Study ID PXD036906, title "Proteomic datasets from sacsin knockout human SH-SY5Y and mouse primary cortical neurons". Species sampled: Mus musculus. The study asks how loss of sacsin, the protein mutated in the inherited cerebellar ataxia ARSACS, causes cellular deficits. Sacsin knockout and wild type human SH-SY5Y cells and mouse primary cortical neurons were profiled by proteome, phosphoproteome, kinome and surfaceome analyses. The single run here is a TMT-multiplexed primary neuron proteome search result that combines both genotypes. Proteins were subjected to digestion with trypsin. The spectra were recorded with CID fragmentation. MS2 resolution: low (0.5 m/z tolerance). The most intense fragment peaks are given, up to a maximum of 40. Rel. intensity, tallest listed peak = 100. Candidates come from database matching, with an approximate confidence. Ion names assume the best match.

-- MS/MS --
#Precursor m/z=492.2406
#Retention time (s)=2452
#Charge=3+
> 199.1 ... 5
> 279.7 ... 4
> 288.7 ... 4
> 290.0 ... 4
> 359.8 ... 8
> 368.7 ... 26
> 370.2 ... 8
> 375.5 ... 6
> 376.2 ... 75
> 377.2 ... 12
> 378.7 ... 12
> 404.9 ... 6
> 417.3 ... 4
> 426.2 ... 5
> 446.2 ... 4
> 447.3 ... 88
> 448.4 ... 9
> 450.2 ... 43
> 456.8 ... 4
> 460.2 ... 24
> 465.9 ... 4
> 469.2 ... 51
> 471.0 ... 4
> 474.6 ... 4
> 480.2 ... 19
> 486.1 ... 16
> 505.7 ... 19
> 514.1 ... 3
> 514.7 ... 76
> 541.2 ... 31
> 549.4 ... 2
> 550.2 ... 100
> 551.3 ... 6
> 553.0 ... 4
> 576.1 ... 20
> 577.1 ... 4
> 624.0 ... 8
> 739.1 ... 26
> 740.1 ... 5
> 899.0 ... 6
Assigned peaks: 376.2 y1 +K(tmt) | 447.3 y2 +A | 576.1 y3 +E | 288.7 y3++ | 368.7 y4++ +C(cam) | 426.2 y5++ +D | 553.0 b2 +(tmt)-YC(cam) | 624.0 b3 +A | 739.1 b4 +D | 370.2 b4++ | 899.0 b5 +C(cam) | 450.2 b5++ | 514.7 b6++ +E | 550.2 b7++ +A | 505.7 b6-H2O++ | 486.1 precursor-H2O+++ | 377.2 y1 iso1 | 448.4 y2 iso1 | 577.1 y3 iso1 | 740.1 b4 iso1
Call: (tmt)-YC(cam)ADC(cam)EAK(tmt)
Certainty: confident, 99%
Modified residues: a TMT 6/10/11-plex tag on the N-terminus, carbamidomethylation on C2, carbamidomethylation on C5 and a TMT 6/10/11-plex tag on K8
Precursor error: +0.1 ppm
Protein: Stromal membrane-associated protein 1 (Smap1, Q91VZ6)
Position in protein: 32-39
Protein's organism: Mus musculus
Measured neutral mass: 1473.700 Da